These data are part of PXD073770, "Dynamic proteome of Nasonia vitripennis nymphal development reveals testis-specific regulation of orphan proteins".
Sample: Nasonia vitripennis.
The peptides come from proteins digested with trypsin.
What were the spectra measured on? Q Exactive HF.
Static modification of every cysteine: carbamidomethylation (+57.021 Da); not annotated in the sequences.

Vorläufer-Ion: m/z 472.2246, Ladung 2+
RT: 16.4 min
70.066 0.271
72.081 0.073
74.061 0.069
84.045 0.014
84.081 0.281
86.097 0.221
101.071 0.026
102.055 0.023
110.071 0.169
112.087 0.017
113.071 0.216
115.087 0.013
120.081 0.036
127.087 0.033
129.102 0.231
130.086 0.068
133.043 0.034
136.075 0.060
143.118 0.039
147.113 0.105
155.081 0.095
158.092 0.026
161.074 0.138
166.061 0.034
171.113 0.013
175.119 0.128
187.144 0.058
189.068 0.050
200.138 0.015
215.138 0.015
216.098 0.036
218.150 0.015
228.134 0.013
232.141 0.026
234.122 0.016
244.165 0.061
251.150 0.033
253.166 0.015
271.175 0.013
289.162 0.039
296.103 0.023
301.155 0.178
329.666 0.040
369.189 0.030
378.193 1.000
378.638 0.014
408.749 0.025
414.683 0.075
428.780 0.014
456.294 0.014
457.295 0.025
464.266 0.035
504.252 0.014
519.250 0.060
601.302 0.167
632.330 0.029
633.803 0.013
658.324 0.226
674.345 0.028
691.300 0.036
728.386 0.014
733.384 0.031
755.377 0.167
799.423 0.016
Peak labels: Imm-P (70.066); Imm-T (74.061); Imm-R-NH3 (112.087); internal PG-CO (127.087); internal PG (155.081); y1-NH3 (158.092); a2 (161.074); y1 (175.119); b2 (189.068); internal NT (216.098); y5 2+ (301.155); y6 2+ (329.666); y7-H2O 2+ (369.189); y7 2+ (378.193); y4 (504.252); y5 (601.302); y6 (658.324); y7 (755.377)
Candidate: GMPGPNNTR (0.99)
Explained intensity: 53%
Residues whose order the peaks leave open: G1-M2, N6-T8